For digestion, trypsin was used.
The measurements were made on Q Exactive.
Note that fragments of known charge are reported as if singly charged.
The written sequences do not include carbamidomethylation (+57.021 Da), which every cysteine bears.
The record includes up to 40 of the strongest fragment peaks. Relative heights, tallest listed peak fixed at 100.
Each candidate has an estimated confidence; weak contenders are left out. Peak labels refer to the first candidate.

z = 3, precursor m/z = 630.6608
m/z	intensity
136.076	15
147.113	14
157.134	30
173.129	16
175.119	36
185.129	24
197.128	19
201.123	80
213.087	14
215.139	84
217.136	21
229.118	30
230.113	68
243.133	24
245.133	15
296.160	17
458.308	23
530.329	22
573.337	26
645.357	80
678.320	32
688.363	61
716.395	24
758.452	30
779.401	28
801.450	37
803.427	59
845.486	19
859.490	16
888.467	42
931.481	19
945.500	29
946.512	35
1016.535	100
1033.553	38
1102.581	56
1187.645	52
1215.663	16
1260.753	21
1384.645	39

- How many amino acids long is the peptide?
  The peptide is 17 residues long.

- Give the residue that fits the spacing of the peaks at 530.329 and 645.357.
  The gap comes to 115.028. The residue that fits is aspartate (D), residue mass 115.027.

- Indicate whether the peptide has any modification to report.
  No.

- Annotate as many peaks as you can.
  175.119: y1 +R | 530.329: y4 +LIE | 645.357: y5 +D | 716.395: y6 +A | 803.427: y7 +S | 931.481: y8 +Q | 185.129: b2 +LA | 157.134: a2

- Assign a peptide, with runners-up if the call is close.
  LAMSKEDLAQSADLIER (high, 99%)

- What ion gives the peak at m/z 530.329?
  The peak at m/z 530.329 is y4: the last 4 residues (LIER), charge 1+.